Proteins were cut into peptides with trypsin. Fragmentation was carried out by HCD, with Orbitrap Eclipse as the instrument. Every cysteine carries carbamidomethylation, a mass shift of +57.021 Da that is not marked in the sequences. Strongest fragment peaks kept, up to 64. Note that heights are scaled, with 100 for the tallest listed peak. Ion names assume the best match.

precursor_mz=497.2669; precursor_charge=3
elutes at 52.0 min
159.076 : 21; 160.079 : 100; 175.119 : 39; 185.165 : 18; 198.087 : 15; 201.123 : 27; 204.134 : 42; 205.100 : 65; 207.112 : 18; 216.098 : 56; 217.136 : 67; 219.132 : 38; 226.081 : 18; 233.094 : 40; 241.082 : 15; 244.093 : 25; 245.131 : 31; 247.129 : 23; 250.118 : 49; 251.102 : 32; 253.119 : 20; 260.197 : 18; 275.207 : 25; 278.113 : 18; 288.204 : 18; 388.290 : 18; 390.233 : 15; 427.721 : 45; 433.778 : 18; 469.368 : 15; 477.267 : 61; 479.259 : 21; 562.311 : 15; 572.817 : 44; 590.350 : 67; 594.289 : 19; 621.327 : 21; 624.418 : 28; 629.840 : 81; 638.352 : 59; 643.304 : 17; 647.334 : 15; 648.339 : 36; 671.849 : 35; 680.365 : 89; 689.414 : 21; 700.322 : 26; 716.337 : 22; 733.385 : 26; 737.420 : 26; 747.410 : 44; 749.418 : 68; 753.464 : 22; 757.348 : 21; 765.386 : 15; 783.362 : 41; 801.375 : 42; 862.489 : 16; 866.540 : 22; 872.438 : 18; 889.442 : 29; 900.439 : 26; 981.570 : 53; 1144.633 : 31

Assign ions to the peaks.
y6	590.350
y5	477.267
y2	204.134
b7	801.375
b7-H2O	783.362
b8	900.439
b6	700.322
y7	689.414
b11²⁺	594.289
b5	643.304
y4	390.233

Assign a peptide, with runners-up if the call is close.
{"IREDEGTVLSSVGK": "confident, 99%"}
Likely also present: MTNYDIEHVIKK/3 at m/z 497.59, with b2 233.094, y2 275.207, y3 388.290, y5 624.418, y6 753.464, y7 866.540, y8 981.570, y9 1144.633